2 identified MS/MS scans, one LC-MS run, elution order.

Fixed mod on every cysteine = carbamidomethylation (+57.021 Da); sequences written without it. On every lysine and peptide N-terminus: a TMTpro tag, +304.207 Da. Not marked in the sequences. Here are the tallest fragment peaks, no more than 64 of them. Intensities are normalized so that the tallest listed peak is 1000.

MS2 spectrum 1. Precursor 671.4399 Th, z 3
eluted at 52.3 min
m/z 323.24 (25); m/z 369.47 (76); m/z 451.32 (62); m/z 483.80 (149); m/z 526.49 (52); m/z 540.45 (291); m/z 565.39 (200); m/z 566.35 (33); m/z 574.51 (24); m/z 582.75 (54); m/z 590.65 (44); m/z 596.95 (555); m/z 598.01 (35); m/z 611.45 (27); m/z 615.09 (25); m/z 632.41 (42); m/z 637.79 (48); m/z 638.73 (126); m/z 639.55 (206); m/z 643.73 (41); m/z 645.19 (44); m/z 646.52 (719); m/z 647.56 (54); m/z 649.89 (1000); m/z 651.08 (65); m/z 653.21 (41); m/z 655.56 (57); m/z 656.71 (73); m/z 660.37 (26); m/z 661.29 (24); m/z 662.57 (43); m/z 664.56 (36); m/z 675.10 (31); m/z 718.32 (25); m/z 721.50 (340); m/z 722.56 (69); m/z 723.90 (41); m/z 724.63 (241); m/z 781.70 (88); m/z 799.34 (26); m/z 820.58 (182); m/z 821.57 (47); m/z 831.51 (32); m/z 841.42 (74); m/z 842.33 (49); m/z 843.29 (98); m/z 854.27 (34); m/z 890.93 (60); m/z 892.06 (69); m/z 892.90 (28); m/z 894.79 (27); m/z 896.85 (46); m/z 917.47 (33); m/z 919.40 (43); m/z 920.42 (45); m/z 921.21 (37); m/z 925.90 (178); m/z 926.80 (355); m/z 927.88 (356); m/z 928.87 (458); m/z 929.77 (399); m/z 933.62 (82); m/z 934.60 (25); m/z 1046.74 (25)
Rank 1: KTQILVGVNK - very strong
Error: +0.2 ppm
Intensity explained: 41%
Annotated peaks: y1 = 451.32 | b3²⁺ = 483.80 | b4²⁺ = 540.45 | y2 = 565.39 | y2 isotope = 566.35 | b5²⁺ = 596.95 | y9²⁺ = 638.73 | b6²⁺ or y3-H2O = 646.52 | y3 = 664.56 | b7²⁺ = 675.10 | y4 = 721.50 | y4 isotope = 722.56 | b8²⁺ = 724.63 | b9²⁺ = 781.70 | y5 = 820.58 | y6 = 933.62 | y6 isotope = 934.60 | y7 = 1046.74

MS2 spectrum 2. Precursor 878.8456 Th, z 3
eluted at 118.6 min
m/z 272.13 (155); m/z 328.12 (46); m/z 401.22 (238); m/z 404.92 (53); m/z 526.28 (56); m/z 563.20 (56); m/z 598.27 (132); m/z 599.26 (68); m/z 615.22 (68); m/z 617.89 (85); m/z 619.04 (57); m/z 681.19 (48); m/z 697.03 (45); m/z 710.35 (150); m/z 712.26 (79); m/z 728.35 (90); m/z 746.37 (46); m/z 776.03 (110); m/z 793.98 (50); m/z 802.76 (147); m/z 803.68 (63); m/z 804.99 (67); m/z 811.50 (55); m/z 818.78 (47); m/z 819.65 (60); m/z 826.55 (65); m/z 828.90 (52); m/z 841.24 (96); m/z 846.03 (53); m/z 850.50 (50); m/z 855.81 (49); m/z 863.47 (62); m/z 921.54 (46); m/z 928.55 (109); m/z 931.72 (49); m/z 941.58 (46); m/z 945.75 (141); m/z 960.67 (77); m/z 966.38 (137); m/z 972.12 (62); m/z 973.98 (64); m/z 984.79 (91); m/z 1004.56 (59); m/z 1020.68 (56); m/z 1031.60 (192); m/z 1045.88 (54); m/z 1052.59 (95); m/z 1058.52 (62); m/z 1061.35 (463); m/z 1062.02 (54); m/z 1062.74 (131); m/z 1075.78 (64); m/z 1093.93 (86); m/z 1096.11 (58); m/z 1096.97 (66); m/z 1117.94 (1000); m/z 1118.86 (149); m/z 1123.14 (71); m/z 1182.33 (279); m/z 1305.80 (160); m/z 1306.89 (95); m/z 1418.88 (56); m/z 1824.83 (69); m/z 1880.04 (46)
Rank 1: YQVLLDGLVLQGLYQLLEPR - strong
Error: +1.2 ppm
Intensity explained: 48%
Annotated peaks: y2 = 272.13 | y3 = 401.22 | b10²⁺ = 710.35 | b12²⁺ = 802.76 | b5 = 921.54 | b14-H2O²⁺ = 931.72 | b15²⁺ = 1004.56 | y8 = 1031.60 | b16-H2O²⁺ or b16-NH3²⁺ = 1052.59 | b16²⁺ = 1061.35 | b17²⁺ = 1117.94 | b18²⁺ = 1182.33 | b9 = 1305.80 | b9 isotope = 1306.89 | b10 = 1418.88 | b14 = 1880.04

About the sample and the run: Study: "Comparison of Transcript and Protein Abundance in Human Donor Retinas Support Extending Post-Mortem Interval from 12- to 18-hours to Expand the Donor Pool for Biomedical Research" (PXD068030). The material is from Homo sapiens. The sample: material: retina (macular punch inferior to fovea); mixed in multiplex: post-mortem interval 12 h and 18 h, 7 donors; fraction: high pH fraction 40% acetonitrile. enzyme=trypsin. The spectra come from Orbitrap Eclipse, and fragmentation was by CID. Fragment m/z values are accurate only to about 0.5.